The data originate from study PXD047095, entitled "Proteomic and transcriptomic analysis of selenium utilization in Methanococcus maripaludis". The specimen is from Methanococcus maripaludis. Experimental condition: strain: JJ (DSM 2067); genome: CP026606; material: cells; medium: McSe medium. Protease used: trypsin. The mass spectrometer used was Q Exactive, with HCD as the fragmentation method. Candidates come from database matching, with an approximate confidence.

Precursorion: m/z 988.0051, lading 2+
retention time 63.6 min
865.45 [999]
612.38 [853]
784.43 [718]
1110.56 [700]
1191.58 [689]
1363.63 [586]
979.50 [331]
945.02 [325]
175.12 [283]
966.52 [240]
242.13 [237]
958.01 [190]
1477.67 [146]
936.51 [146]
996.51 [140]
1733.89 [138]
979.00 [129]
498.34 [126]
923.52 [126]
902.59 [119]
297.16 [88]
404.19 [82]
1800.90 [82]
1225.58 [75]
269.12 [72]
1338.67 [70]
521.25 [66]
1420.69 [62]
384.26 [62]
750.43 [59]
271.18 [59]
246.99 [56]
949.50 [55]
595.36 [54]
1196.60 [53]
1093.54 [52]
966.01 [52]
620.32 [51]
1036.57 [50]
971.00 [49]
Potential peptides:
1. [Formyl]-GRPAQVLDNPDGDNPIIR: strong, 85%
2. other: very weak, 15%
Monoisotopic mass: 1973.9919 Da
Precursor mass error: +1.9 ppm
Backbone bonds with an ion: 9 of 17
Observed mass: 1973.996 Da
Residues whose order the peaks leave open: G1-R2, P3-V6, P10-D11, G12-D13, P15-I17
Peak labels: 175.12 -> y1 | 498.34 -> y4 | 612.38 -> y5 | 784.43 -> y7 | 996.51 -> y9 | 1110.56 -> y10 | 1225.58 -> y11 | 1338.67 -> y12 | 1733.89 -> y16 | 242.13 -> b2 | 750.43 -> b7 | 865.45 -> b8 | 979.50 -> b9 | 1191.58 -> b11 | 1363.63 -> b13 | 1477.67 -> b14 | 1800.90 -> b17 | 271.18 -> y2-NH3 | 384.26 -> y3-NH3 | 595.36 -> y5-NH3 | 521.25 -> b5-NH3 | 620.32 -> b6-NH3 | 979.00 -> precursor-H2O²⁺ | 297.16 -> internal-PAQ